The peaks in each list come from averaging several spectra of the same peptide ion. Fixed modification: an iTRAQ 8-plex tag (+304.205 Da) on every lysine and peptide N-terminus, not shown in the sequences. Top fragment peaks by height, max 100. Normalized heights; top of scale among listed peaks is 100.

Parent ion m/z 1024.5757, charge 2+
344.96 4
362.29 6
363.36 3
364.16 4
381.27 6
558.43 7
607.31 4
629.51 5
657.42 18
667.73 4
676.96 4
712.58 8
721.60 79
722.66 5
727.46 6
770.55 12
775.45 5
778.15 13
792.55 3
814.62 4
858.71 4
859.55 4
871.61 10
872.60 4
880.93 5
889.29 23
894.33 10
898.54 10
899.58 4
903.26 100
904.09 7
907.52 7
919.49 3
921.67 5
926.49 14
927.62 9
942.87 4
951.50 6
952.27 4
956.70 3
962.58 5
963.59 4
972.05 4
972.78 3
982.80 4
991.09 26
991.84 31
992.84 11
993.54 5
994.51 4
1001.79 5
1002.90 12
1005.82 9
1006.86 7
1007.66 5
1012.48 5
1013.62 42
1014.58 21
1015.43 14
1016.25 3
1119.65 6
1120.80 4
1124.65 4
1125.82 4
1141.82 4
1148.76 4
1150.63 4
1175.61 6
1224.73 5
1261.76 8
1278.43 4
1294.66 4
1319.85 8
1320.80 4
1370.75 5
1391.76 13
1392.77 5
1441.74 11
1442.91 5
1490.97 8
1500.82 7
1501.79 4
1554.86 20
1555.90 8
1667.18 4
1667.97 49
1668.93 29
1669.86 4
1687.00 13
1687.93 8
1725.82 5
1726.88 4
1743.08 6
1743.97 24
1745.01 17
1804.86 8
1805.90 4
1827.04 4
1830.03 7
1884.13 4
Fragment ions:
y(3) +HPQ	381.27
y(5) +LL	607.31
y(8) +TQA	907.52
y(10) +DQ	1150.63
y(12) +LQ	1391.76
y(15) +PVV	1687.00
b(1) +G	362.29
b(3) +PV	558.43
b(4) +V	657.42
b(5) +L	770.55
b(6) +Q	898.54
b(7) +D	1013.62
b(10) +QTQ	1370.75
b(11) +A	1441.74
b(12) +L	1554.86
b(13) +L	1667.97
b(14)^2 +H	903.26
y(3)-17	364.16
b(8)-17	1124.65
b(9)-18	1224.73
b(15)-18	1884.13
a(4)	629.51
b(6) isotope	899.58
b(7) isotope	1014.58
y(12) isotope	1392.77
b(11) isotope	1442.91
b(12) isotope	1555.90
y(15) isotope	1687.93
ID: GPVVLQDQTQALLHPQ, 99%
Mods: only the fixed ones
Formula: C84[13C]7H150N25[15N]O27
Monoisotopic mass: 2047.1369 Da
Matched intensity: 40%
Bond coverage: 12 of 15
Protein match: Diphosphomevalonate decarboxylase MVD1, peroxisomal (MVD1, O23722)

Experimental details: The sample is from Arabidopsis thaliana. Fragmentation = CID. Fragment tolerance: 0.5 m/z.